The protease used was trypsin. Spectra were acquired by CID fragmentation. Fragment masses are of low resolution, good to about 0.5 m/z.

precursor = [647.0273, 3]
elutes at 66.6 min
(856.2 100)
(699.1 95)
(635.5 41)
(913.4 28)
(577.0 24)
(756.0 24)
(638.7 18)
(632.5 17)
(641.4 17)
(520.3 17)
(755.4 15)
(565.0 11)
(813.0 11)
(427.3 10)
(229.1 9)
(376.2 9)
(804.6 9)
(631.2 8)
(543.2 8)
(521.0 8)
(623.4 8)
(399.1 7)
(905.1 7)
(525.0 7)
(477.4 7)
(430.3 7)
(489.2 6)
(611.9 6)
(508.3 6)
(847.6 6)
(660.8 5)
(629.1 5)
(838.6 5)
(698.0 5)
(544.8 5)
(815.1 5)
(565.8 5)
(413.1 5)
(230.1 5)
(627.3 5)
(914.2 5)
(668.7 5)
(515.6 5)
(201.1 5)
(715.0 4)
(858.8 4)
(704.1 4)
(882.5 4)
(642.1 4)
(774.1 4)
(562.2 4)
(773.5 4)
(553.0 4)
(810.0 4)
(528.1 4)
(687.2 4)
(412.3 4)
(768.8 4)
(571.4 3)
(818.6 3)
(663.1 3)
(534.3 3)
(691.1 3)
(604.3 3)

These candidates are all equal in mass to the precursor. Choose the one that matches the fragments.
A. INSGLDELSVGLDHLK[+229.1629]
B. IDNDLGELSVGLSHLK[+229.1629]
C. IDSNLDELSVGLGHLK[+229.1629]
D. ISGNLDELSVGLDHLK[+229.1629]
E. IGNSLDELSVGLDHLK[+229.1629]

(C)
Matched b and y ions stand at 6 for A, 6 for B, 15 for C, 5 for D and 4 for E.

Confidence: 99%
Ions assigned: y1 at 376.2, y2 at 489.2, y6++ at 427.3, y8++ at 520.3, y9++ at 577.0, y11++ at 699.1, y12++ at 755.4, y13++ at 813.0, y14++ at 856.2, y15++ at 913.4, b2 at 229.1, b5 at 543.2, y10-H2O++ at 632.5, a2 at 201.1